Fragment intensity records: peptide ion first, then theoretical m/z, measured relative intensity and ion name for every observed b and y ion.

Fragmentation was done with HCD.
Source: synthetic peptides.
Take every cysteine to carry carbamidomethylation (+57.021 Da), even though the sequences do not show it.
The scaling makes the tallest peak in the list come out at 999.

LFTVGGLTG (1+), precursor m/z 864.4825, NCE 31
177.0870 218 y_2
261.1598 730 b_2
290.1711 51 y_3
362.2074 999 b_3
404.2140 115 y_5
461.2758 51 b_4
503.2824 166 y_6
518.2973 51 b_5
575.3188 205 b_6
604.3301 90 y_7
688.4028 115 b_7
751.3985 13 y_8
789.4505 64 b_8

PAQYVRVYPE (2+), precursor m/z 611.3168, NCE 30
148.0604 20 y_1
169.0972 260 b_2
245.1132 999 y_2
297.1557 250 b_3
358.1979 80 b_6 2+
407.7321 150 b_7 2+
408.1765 80 y_3
460.2191 50 b_4
489.2638 120 b_8 2+
537.7902 40 b_9 2+
559.2875 10 b_5
663.3461 80 y_5
715.3886 50 b_6
762.4145 140 y_6
814.4570 110 b_7
925.4778 290 y_7
977.5203 400 b_8
1053.5364 300 y_8
1124.5735 230 y_9

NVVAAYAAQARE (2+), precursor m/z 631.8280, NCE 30
148.0604 90 y_1
214.1186 999 b_2
304.1616 60 y_2
313.1870 619 b_3
375.1987 100 y_3
384.2242 220 b_4
404.7010 20 y_7 2+
440.2196 10 y_8 2+
455.2613 130 b_5
503.2572 130 y_4
525.2723 10 y_10 2+
574.2944 310 y_5
618.3246 50 b_6
645.3315 440 y_6
689.3617 20 b_7
808.3948 589 y_7
879.4319 549 y_8
950.4690 969 y_9
1049.5375 709 y_10

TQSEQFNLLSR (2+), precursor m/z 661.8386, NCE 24
175.1190 40 y_1
230.1135 699 b_2
262.1510 160 y_2
317.1456 90 b_3
375.2350 110 y_3
446.1881 60 b_4
488.3191 60 y_4
547.2855 20 y_9 2+
574.2467 40 b_5
602.3621 140 y_5
611.3148 50 y_10 2+
721.3151 20 b_6
749.4304 210 y_6
877.4890 200 y_7
948.4421 30 b_8
1006.5316 160 y_8
1061.5262 20 b_9
1093.5636 999 y_9

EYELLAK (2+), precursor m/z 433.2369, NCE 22
147.1128 230 y_1
218.1499 999 y_2
287.1840 20 y_5 2+
293.1132 40 b_2
331.2340 929 y_3
368.7156 50 y_6 2+
444.3181 539 y_4
573.3607 450 y_5
736.4240 30 y_6

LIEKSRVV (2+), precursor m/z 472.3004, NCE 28
227.1754 230 b_2
294.6950 20 y_5 2+
356.2180 40 b_3
359.2163 170 y_6 2+
364.2267 50 b_6 2+
373.2558 20 y_3
413.7609 40 b_7 2+
415.7584 270 y_7 2+
460.2878 170 y_4
588.3828 270 y_5
717.4254 999 y_6
830.5094 80 y_7

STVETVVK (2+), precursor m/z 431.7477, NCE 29
147.1128 200 y_1
189.0870 380 b_2
246.1812 200 y_2
288.1554 10 b_3
337.7078 50 y_6 2+
345.2496 70 y_3
388.2316 30 y_7 2+
446.2973 250 y_4
575.3399 629 y_5
674.4083 999 y_6
775.4560 70 y_7

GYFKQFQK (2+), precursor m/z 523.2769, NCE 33
147.1128 699 y_1
221.0921 490 b_2
275.1714 180 y_2
339.7003 90 y_5 2+
368.1605 120 b_3
413.2345 609 y_6 2+
422.2398 480 y_3
494.7662 170 y_7 2+
496.2554 60 b_4
550.2984 629 y_4
624.3140 310 b_5
678.3933 859 y_5
771.3824 230 b_6
825.4617 999 y_6
899.4410 70 b_7

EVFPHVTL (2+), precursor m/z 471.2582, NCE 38
132.1019 999 y_1
229.1183 410 b_2
233.1496 539 y_2
332.2180 70 y_3
469.2769 749 y_4
566.3297 969 y_5
610.2984 70 b_5
713.3981 220 y_6

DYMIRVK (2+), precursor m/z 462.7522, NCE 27
147.1128 50 y_1
246.1812 30 y_2
279.0975 360 b_2
323.7071 150 y_5 2+
402.2823 150 y_3
405.2387 380 y_6 2+
410.1380 70 b_3
515.3664 470 y_4
646.4069 999 y_5
679.3232 60 b_5
778.3916 50 b_6
809.4702 10 y_6